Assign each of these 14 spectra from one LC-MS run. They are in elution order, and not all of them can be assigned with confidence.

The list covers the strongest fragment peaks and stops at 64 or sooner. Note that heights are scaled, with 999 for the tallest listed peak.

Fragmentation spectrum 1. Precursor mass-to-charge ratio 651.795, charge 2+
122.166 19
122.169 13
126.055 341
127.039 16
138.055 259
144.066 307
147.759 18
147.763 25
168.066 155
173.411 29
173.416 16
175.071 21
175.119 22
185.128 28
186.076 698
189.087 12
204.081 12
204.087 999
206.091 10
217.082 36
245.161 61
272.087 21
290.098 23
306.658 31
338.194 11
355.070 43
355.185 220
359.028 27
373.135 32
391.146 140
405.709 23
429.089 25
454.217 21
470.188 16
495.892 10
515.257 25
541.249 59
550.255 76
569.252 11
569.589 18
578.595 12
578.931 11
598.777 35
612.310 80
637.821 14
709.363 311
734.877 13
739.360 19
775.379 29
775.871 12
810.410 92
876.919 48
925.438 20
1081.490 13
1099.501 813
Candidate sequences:
* SSDTPPPGGER plus O-linked sugar of composition HexNAc1 (+203.079 Da), site not determined | 0.90
Peak assignments:
122.166 19 ?
122.169 13 ?
126.055 341 ?
127.039 16 ?
138.055 259 HexNAc fragment
144.066 307 HexNAc fragment
147.759 18 ?
147.763 25 ?
168.066 155 HexNAc-2H2O
173.411 29 ?
173.416 16 ?
175.071 21 b2
175.119 22 y1
185.128 28 ?
186.076 698 HexNAc-H2O
189.087 12 int(DT-CO)
204.081 12 ?
204.087 999 HexNAc
206.091 10 ?
217.082 36 int(DT)
245.161 61 ?
272.087 21 b3-H2O
290.098 23 b3
306.658 31 y6++
338.194 11 ?
355.070 43 ?
355.185 220 y7++
359.028 27 ?
373.135 32 b4-H2O
391.146 140 b4
405.709 23 y8++
429.089 25 ?
454.217 21 y9-H2O++
470.188 16 b5-H2O
495.892 10 ?
515.257 25 y5
541.249 59 ?
550.255 76 Y0++
569.252 11 ?
569.589 18 ?
578.595 12 ?
578.931 11 ?
598.777 35 ?
612.310 80 y6
637.821 14 ?
709.363 311 y7
734.877 13 ?
739.360 19 ?
775.379 29 ?
775.871 12 ?
810.410 92 y8
876.919 48 ?
925.438 20 y9
1081.490 13 ?
1099.501 813 Y0

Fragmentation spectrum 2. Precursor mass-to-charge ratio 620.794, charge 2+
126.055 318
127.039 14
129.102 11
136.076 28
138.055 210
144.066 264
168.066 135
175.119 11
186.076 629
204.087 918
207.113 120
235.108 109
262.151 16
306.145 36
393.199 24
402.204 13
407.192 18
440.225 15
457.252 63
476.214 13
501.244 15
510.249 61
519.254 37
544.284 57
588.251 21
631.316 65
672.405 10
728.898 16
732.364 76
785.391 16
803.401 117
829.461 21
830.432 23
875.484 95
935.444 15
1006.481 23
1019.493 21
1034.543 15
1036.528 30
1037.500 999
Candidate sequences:
* AYATSSPGQR, carrying O-linked sugar of composition HexNAc1 (+203.079 Da) at an undetermined site | 0.90
Peak assignments:
126.055 318 ?
127.039 14 ?
129.102 11 ?
136.076 28 immonium Y
138.055 210 HexNAc fragment
144.066 264 HexNAc fragment
168.066 135 HexNAc-2H2O
175.119 11 y1
186.076 629 HexNAc-H2O
204.087 918 HexNAc
207.113 120 a2
235.108 109 b2
262.151 16 ?
306.145 36 b3
393.199 24 y8-H2O++
402.204 13 y8++
407.192 18 b4
440.225 15 y4-NH3
457.252 63 y4
476.214 13 b5-H2O
501.244 15 ?
510.249 61 ?
519.254 37 Y0++
544.284 57 y5
588.251 21 ?
631.316 65 y6
672.405 10 ?
728.898 16 ?
732.364 76 y7
785.391 16 y8-H2O
803.401 117 y8
829.461 21 ?
830.432 23 ?
875.484 95 ?
935.444 15 ?
1006.481 23 ?
1019.493 21 ?
1034.543 15 ?
1036.528 30 ?
1037.500 999 Y0

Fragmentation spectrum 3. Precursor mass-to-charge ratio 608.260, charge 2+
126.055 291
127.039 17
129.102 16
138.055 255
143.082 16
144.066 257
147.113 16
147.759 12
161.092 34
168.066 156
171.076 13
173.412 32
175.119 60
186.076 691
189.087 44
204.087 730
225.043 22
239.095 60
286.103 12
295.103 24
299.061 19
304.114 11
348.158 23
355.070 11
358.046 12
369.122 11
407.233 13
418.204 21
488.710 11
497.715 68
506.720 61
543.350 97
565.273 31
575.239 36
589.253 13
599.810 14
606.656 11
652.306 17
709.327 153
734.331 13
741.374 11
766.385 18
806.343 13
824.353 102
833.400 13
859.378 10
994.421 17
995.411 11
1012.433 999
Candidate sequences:
* STDGSFQDR plus O-linked sugar of composition HexNAc1 (+203.079 Da), site not determined | 0.90
Peak assignments:
126.055 291 ?
127.039 17 ?
129.102 16 ?
138.055 255 HexNAc fragment
143.082 16 ?
144.066 257 HexNAc fragment
147.113 16 ?
147.759 12 ?
161.092 34 a2
168.066 156 HexNAc-2H2O
171.076 13 b2-H2O
173.412 32 ?
175.119 60 y1
186.076 691 HexNAc-H2O
189.087 44 b2
204.087 730 HexNAc
225.043 22 ?
239.095 60 ?
286.103 12 b3-H2O
295.103 24 ?
299.061 19 ?
304.114 11 b3
348.158 23 ?
355.070 11 ?
358.046 12 ?
369.122 11 ?
407.233 13 ?
418.204 21 y3
488.710 11 ?
497.715 68 ?
506.720 61 Y0++
543.350 97 ?
565.273 31 y4
575.239 36 ?
589.253 13 ?
599.810 14 ?
606.656 11 ?
652.306 17 y5
709.327 153 y6
734.331 13 ?
741.374 11 ?
766.385 18 ?
806.343 13 y7-H2O
824.353 102 y7
833.400 13 ?
859.378 10 ?
994.421 17 ?
995.411 11 ?
1012.433 999 Y0

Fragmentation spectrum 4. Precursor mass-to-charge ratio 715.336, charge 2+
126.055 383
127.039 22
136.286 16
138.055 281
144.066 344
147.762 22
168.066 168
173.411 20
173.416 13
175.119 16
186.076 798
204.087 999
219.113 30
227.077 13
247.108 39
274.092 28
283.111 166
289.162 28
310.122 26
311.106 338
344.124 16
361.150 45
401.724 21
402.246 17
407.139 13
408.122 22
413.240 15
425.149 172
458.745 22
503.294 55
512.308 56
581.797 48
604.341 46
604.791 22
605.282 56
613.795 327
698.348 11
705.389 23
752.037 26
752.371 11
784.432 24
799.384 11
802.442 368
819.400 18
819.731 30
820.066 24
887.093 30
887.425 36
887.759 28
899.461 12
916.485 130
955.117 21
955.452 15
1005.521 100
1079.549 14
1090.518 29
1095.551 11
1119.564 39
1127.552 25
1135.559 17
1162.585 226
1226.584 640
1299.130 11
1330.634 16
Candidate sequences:
* M[Oxidation]YNPTTTLNR with O-linked sugar of composition HexNAc1 (+203.079 Da); the site is not settled | 0.90
Peak assignments:
126.055 383 ?
127.039 22 ?
136.286 16 ?
138.055 281 HexNAc fragment
144.066 344 HexNAc fragment
147.762 22 ?
168.066 168 HexNAc-2H2O
173.411 20 ?
173.416 13 ?
175.119 16 y1
186.076 798 HexNAc-H2O
204.087 999 HexNAc
219.113 30 ?
227.077 13 ?
247.108 39 b2-CH4SO
274.092 28 ?
283.111 166 a2
289.162 28 y2
310.122 26 ?
311.106 338 b2
344.124 16 ?
361.150 45 b3-CH4SO
401.724 21 y7++
402.246 17 y3
407.139 13 b3-H2O
408.122 22 b3-NH3
413.240 15 ?
425.149 172 b3
458.745 22 y8++
503.294 55 y4
512.308 56 ?
581.797 48 ?
604.341 46 y5
604.791 22 ?
605.282 56 ?
613.795 327 Y0++
698.348 11 ?
705.389 23 y6
752.037 26 ?
752.371 11 ?
784.432 24 y7-H2O
799.384 11 ?
802.442 368 y7
819.400 18 ?
819.731 30 ?
820.066 24 ?
887.093 30 ?
887.425 36 ?
887.759 28 ?
899.461 12 y8-NH3
916.485 130 y8
955.117 21 ?
955.452 15 ?
1005.521 100 ?
1079.549 14 y9
1090.518 29 ?
1095.551 11 ?
1119.564 39 ?
1127.552 25 ?
1135.559 17 ?
1162.585 226 ?
1226.584 640 Y0
1299.130 11 ?
1330.634 16 ?

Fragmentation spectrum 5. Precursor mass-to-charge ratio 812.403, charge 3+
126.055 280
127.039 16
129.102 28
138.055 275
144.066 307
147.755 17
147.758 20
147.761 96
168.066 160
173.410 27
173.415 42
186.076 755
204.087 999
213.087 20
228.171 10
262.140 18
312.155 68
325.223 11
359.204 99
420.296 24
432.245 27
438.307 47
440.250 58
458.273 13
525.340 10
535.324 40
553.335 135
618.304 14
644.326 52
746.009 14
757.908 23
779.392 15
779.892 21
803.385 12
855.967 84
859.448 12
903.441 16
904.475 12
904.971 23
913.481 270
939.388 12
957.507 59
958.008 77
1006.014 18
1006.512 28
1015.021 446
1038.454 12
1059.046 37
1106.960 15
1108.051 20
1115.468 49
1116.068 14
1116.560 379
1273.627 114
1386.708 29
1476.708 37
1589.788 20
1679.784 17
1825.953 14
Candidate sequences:
* DPVKLPTTAASTPDAVDK and O-linked sugar of composition HexNAc3 (+609.238 Da), position not fixed by the fragments | 0.90
Peak assignments:
126.055 280 ?
127.039 16 ?
129.102 28 y1-H2O
138.055 275 HexNAc fragment
144.066 307 HexNAc fragment
147.755 17 ?
147.758 20 ?
147.761 96 ?
168.066 160 HexNAc-2H2O
173.410 27 ?
173.415 42 ?
186.076 755 HexNAc-H2O
204.087 999 HexNAc
213.087 20 b2
228.171 10 int(VK)
262.140 18 y2
312.155 68 b3
325.223 11 int(PVK)
359.204 99 ?
420.296 24 ?
432.245 27 y4
438.307 47 int(PVKL)
440.250 58 b4
458.273 13 ?
525.340 10 a5
535.324 40 b5-H2O
553.335 135 b5
618.304 14 ?
644.326 52 y6
746.009 14 ?
757.908 23 y15++
779.392 15 ?
779.892 21 ?
803.385 12 ?
855.967 84 y17++
859.448 12 ?
903.441 16 y9
904.475 12 ?
904.971 23 ?
913.481 270 Y0++
939.388 12 ?
957.507 59 ?
958.008 77 ?
1006.014 18 ?
1006.512 28 ?
1015.021 446 Y1++
1038.454 12 ?
1059.046 37 ?
1106.960 15 ?
1108.051 20 ?
1115.468 49 ?
1116.068 14 ?
1116.560 379 ?
1273.627 114 y13
1386.708 29 y14
1476.708 37 ?
1589.788 20 ?
1679.784 17 ?
1825.953 14 Y0

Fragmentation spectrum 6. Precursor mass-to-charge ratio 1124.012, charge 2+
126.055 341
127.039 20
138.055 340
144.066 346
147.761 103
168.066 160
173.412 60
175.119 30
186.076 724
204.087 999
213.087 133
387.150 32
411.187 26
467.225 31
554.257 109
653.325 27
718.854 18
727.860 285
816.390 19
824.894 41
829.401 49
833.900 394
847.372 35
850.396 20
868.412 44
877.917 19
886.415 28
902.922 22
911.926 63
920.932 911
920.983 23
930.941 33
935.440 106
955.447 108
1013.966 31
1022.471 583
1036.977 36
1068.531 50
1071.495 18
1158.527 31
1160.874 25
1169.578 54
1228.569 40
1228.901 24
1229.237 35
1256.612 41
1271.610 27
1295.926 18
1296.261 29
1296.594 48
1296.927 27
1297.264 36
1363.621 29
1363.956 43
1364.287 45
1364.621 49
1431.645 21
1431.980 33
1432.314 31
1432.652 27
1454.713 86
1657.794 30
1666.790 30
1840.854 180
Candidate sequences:
* SSPDPTSTLSNTVSYER plus O-linked sugar of composition HexNAc2 (+406.159 Da), site not determined | 0.90
Peak assignments:
126.055 341 ?
127.039 20 ?
138.055 340 HexNAc fragment
144.066 346 HexNAc fragment
147.761 103 ?
168.066 160 HexNAc-2H2O
173.412 60 ?
175.119 30 y1
186.076 724 HexNAc-H2O
204.087 999 HexNAc
213.087 133 int(PD)
387.150 32 b4
411.187 26 int(PDPT)
467.225 31 y3
554.257 109 y4
653.325 27 y5
718.854 18 y13-H2O++
727.860 285 y13++
816.390 19 ?
824.894 41 y15-H2O++
829.401 49 ?
833.900 394 y15++
847.372 35 ?
850.396 20 ?
868.412 44 y7
877.917 19 ?
886.415 28 b9
902.922 22 ?
911.926 63 ?
920.932 911 Y0++
920.983 23 ?
930.941 33 ?
935.440 106 ?
955.447 108 y8
1013.966 31 ?
1022.471 583 Y1++
1036.977 36 ?
1068.531 50 y9
1071.495 18 ?
1158.527 31 ?
1160.874 25 ?
1169.578 54 y10
1228.569 40 ?
1228.901 24 ?
1229.237 35 ?
1256.612 41 y11
1271.610 27 ?
1295.926 18 ?
1296.261 29 ?
1296.594 48 ?
1296.927 27 ?
1297.264 36 ?
1363.621 29 ?
1363.956 43 ?
1364.287 45 ?
1364.621 49 ?
1431.645 21 ?
1431.980 33 ?
1432.314 31 ?
1432.652 27 ?
1454.713 86 y13
1657.794 30 ?
1666.790 30 y15
1840.854 180 Y0

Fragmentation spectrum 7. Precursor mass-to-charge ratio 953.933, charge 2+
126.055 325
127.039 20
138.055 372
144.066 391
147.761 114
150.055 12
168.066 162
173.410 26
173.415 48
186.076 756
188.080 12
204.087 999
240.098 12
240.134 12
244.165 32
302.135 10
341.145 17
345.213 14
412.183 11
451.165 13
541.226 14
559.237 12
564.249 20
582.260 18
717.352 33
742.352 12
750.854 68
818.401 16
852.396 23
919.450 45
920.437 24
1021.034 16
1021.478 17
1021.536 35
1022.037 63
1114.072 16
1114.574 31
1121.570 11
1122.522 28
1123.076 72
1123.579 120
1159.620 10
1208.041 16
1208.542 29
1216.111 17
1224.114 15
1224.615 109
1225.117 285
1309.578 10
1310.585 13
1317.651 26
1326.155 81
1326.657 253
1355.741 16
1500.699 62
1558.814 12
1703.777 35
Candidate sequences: unassigned

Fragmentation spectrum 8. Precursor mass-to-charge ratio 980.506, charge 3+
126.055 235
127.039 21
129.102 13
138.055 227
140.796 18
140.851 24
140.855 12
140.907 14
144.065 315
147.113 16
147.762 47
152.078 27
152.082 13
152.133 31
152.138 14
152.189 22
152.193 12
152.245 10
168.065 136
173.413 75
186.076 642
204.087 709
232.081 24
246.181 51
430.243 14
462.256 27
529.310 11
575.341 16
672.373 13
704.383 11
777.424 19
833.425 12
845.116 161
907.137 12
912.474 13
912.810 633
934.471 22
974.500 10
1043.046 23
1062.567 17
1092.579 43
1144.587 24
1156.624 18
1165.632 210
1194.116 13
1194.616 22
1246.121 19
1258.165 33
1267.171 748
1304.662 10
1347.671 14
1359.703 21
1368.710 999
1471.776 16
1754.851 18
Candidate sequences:
* GLTTRPGSGLTNIKTEEISEVK plus O-linked sugar of composition HexNAc3 (+609.238 Da), site not determined | 0.90
Peak assignments:
126.055 235 ?
127.039 21 ?
129.102 13 y1-H2O
138.055 227 HexNAc fragment
140.796 18 ?
140.851 24 ?
140.855 12 ?
140.907 14 ?
144.065 315 HexNAc fragment
147.113 16 y1
147.762 47 ?
152.078 27 ?
152.082 13 ?
152.133 31 ?
152.138 14 ?
152.189 22 ?
152.193 12 ?
152.245 10 ?
168.065 136 HexNAc-2H2O
173.413 75 ?
186.076 642 HexNAc-H2O
204.087 709 HexNAc
232.081 24 ?
246.181 51 y2
430.243 14 ?
462.256 27 y4
529.310 11 b5
575.341 16 y5
672.373 13 ?
704.383 11 y6
777.424 19 Y0+++
833.425 12 y7
845.116 161 Y1+++
907.137 12 ?
912.474 13 ?
912.810 633 ?
934.471 22 y8
974.500 10 ?
1043.046 23 b20++
1062.567 17 y9
1092.579 43 b21++
1144.587 24 ?
1156.624 18 ?
1165.632 210 Y0++
1194.116 13 ?
1194.616 22 ?
1246.121 19 ?
1258.165 33 ?
1267.171 748 Y1++
1304.662 10 ?
1347.671 14 ?
1359.703 21 ?
1368.710 999 ?
1471.776 16 ?
1754.851 18 ?

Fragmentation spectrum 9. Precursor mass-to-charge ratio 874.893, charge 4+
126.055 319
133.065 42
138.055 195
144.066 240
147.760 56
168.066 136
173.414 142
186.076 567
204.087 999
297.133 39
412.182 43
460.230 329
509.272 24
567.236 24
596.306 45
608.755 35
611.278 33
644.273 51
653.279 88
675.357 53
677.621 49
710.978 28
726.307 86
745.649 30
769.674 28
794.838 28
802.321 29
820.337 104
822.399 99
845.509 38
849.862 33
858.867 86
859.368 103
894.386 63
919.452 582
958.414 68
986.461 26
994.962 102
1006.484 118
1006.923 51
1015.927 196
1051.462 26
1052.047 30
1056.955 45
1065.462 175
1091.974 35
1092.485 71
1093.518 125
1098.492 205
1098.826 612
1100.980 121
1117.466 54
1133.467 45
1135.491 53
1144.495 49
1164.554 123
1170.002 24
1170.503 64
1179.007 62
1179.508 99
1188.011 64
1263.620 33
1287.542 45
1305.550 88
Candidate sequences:
* EFHHGPDPTDTAPGEQAQDVASSPPESSFQK and O-linked sugar of composition HexNAc1 (+203.079 Da), position not fixed by the fragments | 0.90
Peak assignments:
126.055 319 ?
133.065 42 ?
138.055 195 HexNAc fragment
144.066 240 HexNAc fragment
147.760 56 ?
168.066 136 HexNAc-2H2O
173.414 142 ?
186.076 567 HexNAc-H2O
204.087 999 HexNAc
297.133 39 ?
412.182 43 int(PGEQ)
460.230 329 y8++
509.272 24 y4
567.236 24 b10++
596.306 45 y5
608.755 35 b11-H2O++
611.278 33 int(PGEQAQ)
644.273 51 b12-H2O++
653.279 88 b12++
675.357 53 ?
677.621 49 b19+++
710.978 28 ?
726.307 86 ?
745.649 30 ?
769.674 28 ?
794.838 28 b15++
802.321 29 b7-H2O
820.337 104 b7
822.399 99 y7
845.509 38 ?
849.862 33 b16-H2O++
858.867 86 b16++
859.368 103 b16++ iso1
894.386 63 b17++
919.452 582 y8
958.414 68 b18++
986.461 26 ?
994.962 102 y19++
1006.484 118 y9
1006.923 51 b19-H2O++
1015.927 196 b19++
1051.462 26 ?
1052.047 30 ?
1056.955 45 b20-NH3++
1065.462 175 b20++
1091.974 35 b21-H2O++
1092.485 71 b21-H2O++ iso1
1093.518 125 y10
1098.492 205 Y0+++
1098.826 612 Y0+++ iso1
1100.980 121 b21++
1117.466 54 ?
1133.467 45 b10
1135.491 53 b22-H2O++
1144.495 49 b22++
1164.554 123 y11
1170.002 24 ?
1170.503 64 ?
1179.007 62 b23-H2O++
1179.508 99 b23-NH3++
1188.011 64 b23++
1263.620 33 y12
1287.542 45 b12-H2O
1305.550 88 b12

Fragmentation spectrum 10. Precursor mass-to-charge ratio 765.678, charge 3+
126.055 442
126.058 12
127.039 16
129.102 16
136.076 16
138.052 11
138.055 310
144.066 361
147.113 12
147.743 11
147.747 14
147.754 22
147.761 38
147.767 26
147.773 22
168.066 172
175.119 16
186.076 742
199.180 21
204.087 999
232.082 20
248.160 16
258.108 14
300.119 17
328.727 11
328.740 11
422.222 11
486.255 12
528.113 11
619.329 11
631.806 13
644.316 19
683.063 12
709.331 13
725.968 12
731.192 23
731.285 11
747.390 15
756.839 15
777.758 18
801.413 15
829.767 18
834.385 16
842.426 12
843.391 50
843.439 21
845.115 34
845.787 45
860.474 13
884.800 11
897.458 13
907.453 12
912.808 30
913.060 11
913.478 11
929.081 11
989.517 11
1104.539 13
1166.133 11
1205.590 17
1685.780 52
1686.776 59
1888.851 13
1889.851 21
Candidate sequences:
* TDTYTDEIQEEITK, carrying O-linked sugar of composition HexNAc3 (+609.238 Da) at an undetermined site | 0.90
Peak assignments:
126.055 442 ?
126.058 12 ?
127.039 16 ?
129.102 16 y1-H2O
136.076 16 immonium Y
138.052 11 ?
138.055 310 HexNAc fragment
144.066 361 HexNAc fragment
147.113 12 y1
147.743 11 ?
147.747 14 ?
147.754 22 ?
147.761 38 ?
147.767 26 ?
147.773 22 ?
168.066 172 HexNAc-2H2O
175.119 16 ?
186.076 742 HexNAc-H2O
199.180 21 ?
204.087 999 HexNAc
232.082 20 ?
248.160 16 y2
258.108 14 int(QE)
300.119 17 b3-H2O
328.727 11 ?
328.740 11 ?
422.222 11 y7-NH3++
486.255 12 y8-H2O++
528.113 11 ?
619.329 11 y5
631.806 13 ?
644.316 19 ?
683.063 12 ?
709.331 13 ?
725.968 12 ?
731.192 23 ?
731.285 11 ?
747.390 15 y6
756.839 15 ?
777.758 18 ?
801.413 15 ?
829.767 18 ?
834.385 16 ?
842.426 12 ?
843.391 50 Y0++
843.439 21 y7-NH3
845.115 34 ?
845.787 45 ?
860.474 13 y7
884.800 11 ?
897.458 13 ?
907.453 12 ?
912.808 30 ?
913.060 11 ?
913.478 11 ?
929.081 11 ?
989.517 11 y8
1104.539 13 y9
1166.133 11 ?
1205.590 17 y10
1685.780 52 Y0
1686.776 59 Y0 iso1
1888.851 13 Y1
1889.851 21 Y1 iso1

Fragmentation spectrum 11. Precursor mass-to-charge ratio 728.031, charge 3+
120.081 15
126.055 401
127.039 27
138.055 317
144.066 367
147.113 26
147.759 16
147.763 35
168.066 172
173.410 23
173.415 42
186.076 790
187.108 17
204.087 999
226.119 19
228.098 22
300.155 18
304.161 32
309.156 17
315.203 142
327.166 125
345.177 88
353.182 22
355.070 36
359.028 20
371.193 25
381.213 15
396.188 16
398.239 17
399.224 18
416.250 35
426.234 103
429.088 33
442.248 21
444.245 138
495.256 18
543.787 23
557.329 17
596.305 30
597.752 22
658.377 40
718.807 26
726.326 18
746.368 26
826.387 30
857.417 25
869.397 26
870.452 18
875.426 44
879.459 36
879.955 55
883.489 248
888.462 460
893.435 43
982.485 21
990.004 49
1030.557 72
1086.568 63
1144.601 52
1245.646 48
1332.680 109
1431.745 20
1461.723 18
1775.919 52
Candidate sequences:
* VSGTVSTNFPQTIEPAK, carrying O-linked sugar of composition HexNAc2 (+406.159 Da) at an undetermined site | 0.90
Peak assignments:
120.081 15 immonium F
126.055 401 ?
127.039 27 ?
138.055 317 HexNAc fragment
144.066 367 HexNAc fragment
147.113 26 y1
147.759 16 ?
147.763 35 ?
168.066 172 HexNAc-2H2O
173.410 23 ?
173.415 42 ?
186.076 790 HexNAc-H2O
187.108 17 b2
204.087 999 HexNAc
226.119 19 b3-H2O
228.098 22 ?
300.155 18 ?
304.161 32 ?
309.156 17 ?
315.203 142 y3
327.166 125 b4-H2O
345.177 88 b4
353.182 22 ?
355.070 36 ?
359.028 20 ?
371.193 25 ?
381.213 15 ?
396.188 16 ?
398.239 17 ?
399.224 18 ?
416.250 35 a5
426.234 103 b5-H2O
429.088 33 ?
442.248 21 y8++
444.245 138 b5
495.256 18 ?
543.787 23 ?
557.329 17 y5
596.305 30 ?
597.752 22 ?
658.377 40 y6
718.807 26 ?
726.326 18 ?
746.368 26 b8
826.387 30 ?
857.417 25 ?
869.397 26 ?
870.452 18 ?
875.426 44 b9-H2O
879.459 36 ?
879.955 55 ?
883.489 248 y8
888.462 460 Y0++
893.435 43 b9
982.485 21 ?
990.004 49 Y1++
1030.557 72 y9
1086.568 63 ?
1144.601 52 y10
1245.646 48 y11
1332.680 109 b13
1431.745 20 y13
1461.723 18 b14
1775.919 52 Y0

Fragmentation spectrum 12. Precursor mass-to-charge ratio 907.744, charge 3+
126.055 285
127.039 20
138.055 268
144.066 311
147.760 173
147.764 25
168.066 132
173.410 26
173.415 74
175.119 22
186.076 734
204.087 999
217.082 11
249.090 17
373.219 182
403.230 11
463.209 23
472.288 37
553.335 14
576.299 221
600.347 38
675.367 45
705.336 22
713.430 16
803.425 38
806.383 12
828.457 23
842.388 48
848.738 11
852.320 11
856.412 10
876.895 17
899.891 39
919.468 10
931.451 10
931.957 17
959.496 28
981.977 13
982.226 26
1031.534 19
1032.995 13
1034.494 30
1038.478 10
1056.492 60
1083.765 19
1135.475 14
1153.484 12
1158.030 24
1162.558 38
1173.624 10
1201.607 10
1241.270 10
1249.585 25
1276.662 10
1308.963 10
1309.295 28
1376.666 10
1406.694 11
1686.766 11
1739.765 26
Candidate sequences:
* DTTSSSSADSTIMDIQVPTR + O-linked sugar of composition HexNAc3 (+609.238 Da) (site open) | 0.90
Peak assignments:
126.055 285 ?
127.039 20 ?
138.055 268 HexNAc fragment
144.066 311 HexNAc fragment
147.760 173 ?
147.764 25 ?
168.066 132 HexNAc-2H2O
173.410 26 ?
173.415 74 ?
175.119 22 y1
186.076 734 HexNAc-H2O
204.087 999 HexNAc
217.082 11 b2
249.090 17 ?
373.219 182 y3
403.230 11 ?
463.209 23 ?
472.288 37 y4
553.335 14 ?
576.299 221 ?
600.347 38 y5
675.367 45 ?
705.336 22 ?
713.430 16 y6
803.425 38 ?
806.383 12 ?
828.457 23 y7
842.388 48 ?
848.738 11 ?
852.320 11 b9
856.412 10 ?
876.895 17 ?
899.891 39 ?
919.468 10 ?
931.451 10 ?
931.957 17 ?
959.496 28 y8
981.977 13 ?
982.226 26 ?
1031.534 19 ?
1032.995 13 ?
1034.494 30 ?
1038.478 10 ?
1056.492 60 Y0++
1083.765 19 ?
1135.475 14 b12-H2O
1153.484 12 b12
1158.030 24 Y1++
1162.558 38 ?
1173.624 10 y10
1201.607 10 ?
1241.270 10 ?
1249.585 25 ?
1276.662 10 ?
1308.963 10 ?
1309.295 28 ?
1376.666 10 ?
1406.694 11 ?
1686.766 11 ?
1739.765 26 b17

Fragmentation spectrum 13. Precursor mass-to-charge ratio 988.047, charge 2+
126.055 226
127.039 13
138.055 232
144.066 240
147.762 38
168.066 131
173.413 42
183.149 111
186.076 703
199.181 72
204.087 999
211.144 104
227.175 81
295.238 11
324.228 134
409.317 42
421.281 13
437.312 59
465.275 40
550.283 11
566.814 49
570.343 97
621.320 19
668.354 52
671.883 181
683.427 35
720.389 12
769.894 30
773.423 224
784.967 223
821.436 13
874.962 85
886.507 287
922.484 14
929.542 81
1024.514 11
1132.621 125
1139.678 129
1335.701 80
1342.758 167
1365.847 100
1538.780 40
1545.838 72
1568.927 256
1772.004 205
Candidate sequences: none found

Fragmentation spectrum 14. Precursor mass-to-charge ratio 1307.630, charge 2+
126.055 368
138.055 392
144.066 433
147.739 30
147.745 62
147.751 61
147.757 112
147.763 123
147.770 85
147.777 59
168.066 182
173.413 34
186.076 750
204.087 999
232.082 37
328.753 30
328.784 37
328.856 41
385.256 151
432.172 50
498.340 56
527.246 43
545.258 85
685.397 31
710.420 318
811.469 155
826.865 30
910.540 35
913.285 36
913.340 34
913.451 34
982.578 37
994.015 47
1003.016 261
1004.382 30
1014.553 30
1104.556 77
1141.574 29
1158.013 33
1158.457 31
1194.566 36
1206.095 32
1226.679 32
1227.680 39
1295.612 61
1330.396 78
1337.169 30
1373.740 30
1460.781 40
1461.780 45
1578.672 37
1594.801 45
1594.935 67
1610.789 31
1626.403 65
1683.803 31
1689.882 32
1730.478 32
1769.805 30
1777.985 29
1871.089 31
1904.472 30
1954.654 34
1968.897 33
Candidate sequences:
* TTNDISFGTSAVTPDIPLR + O-linked sugar of composition HexNAc3 (+609.238 Da) (site open) | 0.90
Peak assignments:
126.055 368 ?
138.055 392 HexNAc fragment
144.066 433 HexNAc fragment
147.739 30 ?
147.745 62 ?
147.751 61 ?
147.757 112 ?
147.763 123 ?
147.770 85 ?
147.777 59 ?
168.066 182 HexNAc-2H2O
173.413 34 ?
186.076 750 HexNAc-H2O
204.087 999 HexNAc
232.082 37 ?
328.753 30 ?
328.784 37 ?
328.856 41 ?
385.256 151 y3
432.172 50 b4
498.340 56 y4
527.246 43 b5-H2O
545.258 85 b5
685.397 31 ?
710.420 318 y6
811.469 155 y7
826.865 30 ?
910.540 35 y8
913.285 36 ?
913.340 34 ?
913.451 34 ?
982.578 37 ?
994.015 47 ?
1003.016 261 Y0++
1004.382 30 ?
1014.553 30 ?
1104.556 77 Y1++
1141.574 29 ?
1158.013 33 ?
1158.457 31 ?
1194.566 36 b12
1206.095 32 ?
1226.679 32 y12
1227.680 39 y12 iso1
1295.612 61 b13
1330.396 78 ?
1337.169 30 ?
1373.740 30 y13
1460.781 40 y14
1461.780 45 y14 iso1
1578.672 37 ?
1594.801 45 ?
1594.935 67 ?
1610.789 31 ?
1626.403 65 ?
1683.803 31 ?
1689.882 32 ?
1730.478 32 ?
1769.805 30 ?
1777.985 29 ?
1871.089 31 ?
1904.472 30 ?
1954.654 34 ?
1968.897 33 ?

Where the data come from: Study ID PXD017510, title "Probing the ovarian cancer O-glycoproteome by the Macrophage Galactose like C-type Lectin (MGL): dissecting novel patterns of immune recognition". Species sampled: Homo sapiens. Proteolysis: trypsin. MS instrument: Orbitrap Fusion | fragmentation: HCD.